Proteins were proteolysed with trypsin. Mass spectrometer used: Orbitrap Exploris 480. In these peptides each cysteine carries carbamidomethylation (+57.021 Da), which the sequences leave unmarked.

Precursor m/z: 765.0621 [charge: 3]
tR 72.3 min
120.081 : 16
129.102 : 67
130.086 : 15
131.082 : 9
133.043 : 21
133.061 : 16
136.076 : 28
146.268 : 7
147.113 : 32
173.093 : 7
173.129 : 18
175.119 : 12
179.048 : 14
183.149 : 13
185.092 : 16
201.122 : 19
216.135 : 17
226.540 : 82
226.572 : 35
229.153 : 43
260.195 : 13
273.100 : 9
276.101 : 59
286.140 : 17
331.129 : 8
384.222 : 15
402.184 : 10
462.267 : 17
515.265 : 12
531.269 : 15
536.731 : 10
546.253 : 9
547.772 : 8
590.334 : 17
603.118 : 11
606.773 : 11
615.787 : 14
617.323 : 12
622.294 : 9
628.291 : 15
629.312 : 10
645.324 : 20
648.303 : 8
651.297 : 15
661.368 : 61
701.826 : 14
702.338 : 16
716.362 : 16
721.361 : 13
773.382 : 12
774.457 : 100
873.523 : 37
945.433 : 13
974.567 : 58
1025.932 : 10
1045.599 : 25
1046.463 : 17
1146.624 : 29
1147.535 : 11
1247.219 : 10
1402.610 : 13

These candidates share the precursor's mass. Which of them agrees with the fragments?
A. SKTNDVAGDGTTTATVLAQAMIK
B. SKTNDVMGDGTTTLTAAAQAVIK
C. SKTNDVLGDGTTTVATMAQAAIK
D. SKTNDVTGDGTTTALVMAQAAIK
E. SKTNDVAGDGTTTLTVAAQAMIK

SKTNDVAGDGTTTATVLAQAMIK, option A. Looking at matched b and y ions, we get 17 for A, 5 for B, 5 for C, 5 for D and 14 for E.

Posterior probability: 99%
Assignments: 147.113 (y1), 260.195 (y2), 462.267 (y4), 590.334 (y5), 661.368 (y6), 774.457 (y7), 873.523 (y8), 974.567 (y9), 1045.599 (y10), 216.135 (b2), 546.253 (b5), 645.324 (b6), 716.362 (b7), 773.382 (b8), 945.433 (b10), 1046.463 (b11), 1147.535 (b12), 129.102 (y1-H2O), 130.086 (y1-NH3), 628.291 (b6-NH3), 615.787 (b13-H2O²⁺), 651.297 (b14-H2O²⁺), 701.826 (b15-H2O²⁺), 617.323 (a6), 173.093 (internal-TA), 173.129 (internal-TV-CO), 201.122 (internal-TV), 286.140 (internal-DVA), 384.222 (internal-LAQA), 402.184 (internal-AQAM)